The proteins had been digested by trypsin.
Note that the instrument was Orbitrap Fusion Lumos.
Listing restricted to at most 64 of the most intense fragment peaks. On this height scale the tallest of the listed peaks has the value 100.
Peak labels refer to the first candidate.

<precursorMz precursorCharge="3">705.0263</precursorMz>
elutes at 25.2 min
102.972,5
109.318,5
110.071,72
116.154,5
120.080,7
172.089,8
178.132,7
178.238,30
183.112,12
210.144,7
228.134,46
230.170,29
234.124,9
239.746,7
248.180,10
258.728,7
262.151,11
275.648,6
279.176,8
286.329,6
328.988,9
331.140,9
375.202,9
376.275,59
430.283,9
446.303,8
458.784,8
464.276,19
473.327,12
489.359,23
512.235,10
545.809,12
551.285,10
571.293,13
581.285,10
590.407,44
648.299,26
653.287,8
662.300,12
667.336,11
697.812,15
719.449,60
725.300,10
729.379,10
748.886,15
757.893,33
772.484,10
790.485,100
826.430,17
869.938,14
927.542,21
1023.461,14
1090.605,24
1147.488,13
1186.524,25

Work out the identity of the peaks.
376.28 (y1) | 489.36 (y2) | 590.41 (y3) | 719.45 (y4) | 790.49 (y5) | 927.54 (y6) | 464.28 (y6(2+)) | 1090.61 (y7) | 545.81 (y7(2+)) | 729.38 (y10(2+)) | 757.89 (y11(2+)) | 869.94 (y13(2+)) | 228.13 (b2) | 375.20 (b3) | 1023.46 (b9) | 512.24 (b9(2+)) | 1186.52 (b10) | 662.30 (b11(2+)) | 697.81 (b12(2+)) | 748.89 (y11-H2O(2+)) | 581.29 (b5-H2O) | 653.29 (b11-H2O(2+)) | 110.07 (Imm-H) | 120.08 (Imm-F) | 230.17 (whole tag)

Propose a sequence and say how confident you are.
LNFSHGTHEYHAETIK[+229.1629] - 99%

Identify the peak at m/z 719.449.
That's y4 at m/z 719.449, in other words the last 4 residues (ETIK), charge 1+.